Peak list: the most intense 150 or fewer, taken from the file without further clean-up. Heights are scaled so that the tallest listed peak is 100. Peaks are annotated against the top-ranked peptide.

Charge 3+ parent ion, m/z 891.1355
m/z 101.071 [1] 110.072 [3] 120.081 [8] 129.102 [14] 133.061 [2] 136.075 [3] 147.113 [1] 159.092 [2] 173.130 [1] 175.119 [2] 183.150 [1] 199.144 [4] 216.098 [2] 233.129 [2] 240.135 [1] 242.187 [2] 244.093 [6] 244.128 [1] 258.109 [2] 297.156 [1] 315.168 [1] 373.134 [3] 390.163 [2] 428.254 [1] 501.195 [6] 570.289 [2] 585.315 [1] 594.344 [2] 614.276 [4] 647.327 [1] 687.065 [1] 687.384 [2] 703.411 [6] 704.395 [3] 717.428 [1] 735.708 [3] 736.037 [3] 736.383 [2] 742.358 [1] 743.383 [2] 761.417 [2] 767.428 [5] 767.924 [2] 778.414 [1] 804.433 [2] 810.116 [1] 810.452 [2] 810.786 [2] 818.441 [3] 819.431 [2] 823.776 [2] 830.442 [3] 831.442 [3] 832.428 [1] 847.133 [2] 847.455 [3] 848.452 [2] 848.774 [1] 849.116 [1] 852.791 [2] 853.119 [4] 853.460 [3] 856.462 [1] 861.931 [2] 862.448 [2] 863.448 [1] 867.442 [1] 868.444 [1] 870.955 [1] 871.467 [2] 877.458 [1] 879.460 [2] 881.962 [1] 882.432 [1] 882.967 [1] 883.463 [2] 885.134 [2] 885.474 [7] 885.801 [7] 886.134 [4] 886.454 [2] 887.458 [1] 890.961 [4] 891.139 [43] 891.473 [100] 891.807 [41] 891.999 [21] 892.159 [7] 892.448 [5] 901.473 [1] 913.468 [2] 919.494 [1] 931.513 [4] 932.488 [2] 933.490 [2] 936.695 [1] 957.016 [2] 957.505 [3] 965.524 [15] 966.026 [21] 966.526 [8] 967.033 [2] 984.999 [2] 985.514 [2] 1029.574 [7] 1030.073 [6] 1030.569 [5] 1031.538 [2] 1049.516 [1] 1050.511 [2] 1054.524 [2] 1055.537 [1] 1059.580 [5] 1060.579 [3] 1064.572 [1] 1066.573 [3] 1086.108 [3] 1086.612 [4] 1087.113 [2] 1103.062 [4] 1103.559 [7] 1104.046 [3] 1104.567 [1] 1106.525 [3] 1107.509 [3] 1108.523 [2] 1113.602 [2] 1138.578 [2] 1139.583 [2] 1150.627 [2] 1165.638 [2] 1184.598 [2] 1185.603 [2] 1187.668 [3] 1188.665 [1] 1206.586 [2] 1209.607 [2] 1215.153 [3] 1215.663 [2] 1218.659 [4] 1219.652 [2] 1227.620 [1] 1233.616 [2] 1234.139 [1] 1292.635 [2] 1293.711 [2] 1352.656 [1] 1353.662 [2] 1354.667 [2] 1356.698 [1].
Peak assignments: 101.071 immonium Q, 120.081 immonium F, 129.102 y1-H2O, 147.113 y1, 216.098 a2, 244.093 b2, 373.134 b3, 501.195 b4, 594.344 y10^2, 614.276 b5, 703.411 y6, 767.428 y13^2, 767.924 y13^2 isotope, 810.116 y21^3, 810.452 y21^3 isotope, 810.786 y21^3 2nd isotope, 818.441 y7, 861.931 b15-H2O^2, 862.448 b15-NH3^2, 870.955 b15^2, 885.134 precursor-H2O^3, 885.474 precursor-NH3^3, 885.801 precursor-NH3^3 isotope, 886.134 precursor-NH3^3 2nd isotope, 891.139 precursor^3, 891.473 precursor^3 isotope, 891.807 precursor^3 2nd isotope, 931.513 y8, 957.016 y17-NH3^2, 965.524 y17^2, 966.026 y17^2 isotope, 966.526 y17^2 2nd isotope, 967.033 y17^2 3rd isotope, 984.999 b17^2, 1029.574 y18^2, 1030.073 y18^2 isotope, 1030.569 y18^2 2nd isotope, 1049.516 b18^2, 1059.580 y9, 1060.579 y9 isotope, 1086.108 y19^2, 1086.612 y19^2 isotope, 1087.113 y19^2 2nd isotope, 1138.578 b10, 1139.583 b10 isotope, 1187.668 y10, 1188.665 y10 isotope, 1209.607 b11, 1227.620 b21^2, 1356.698 b12
Leading candidate: DQEQLKPALDAFQKQIDERISAK, 0.90
Modifications: none | Monoisotopic mass: 2670.3977 Da | Error: -4.9 ppm | Backbone bonds with an ion: 16 of 22 | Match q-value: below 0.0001 | From protein: Peptidyl-prolyl cis-trans isomerase (Amuc_1282, B2URM2) | Residues: 95-117 | Residues whose order the peaks leave open: D1-Q2, P7-D10, R19-S21

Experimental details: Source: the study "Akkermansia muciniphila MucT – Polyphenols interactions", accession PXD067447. Species of origin: Akkermansia muciniphila ATCC BAA-835. The sample: strain: MucT (ATCC BAA-835); material: cells; medium: basal medium; treatment: vehicle control; time: 12 h. The peptides result from digestion with trypsin. Instrument and fragmentation method: Orbitrap Exploris 480, HCD.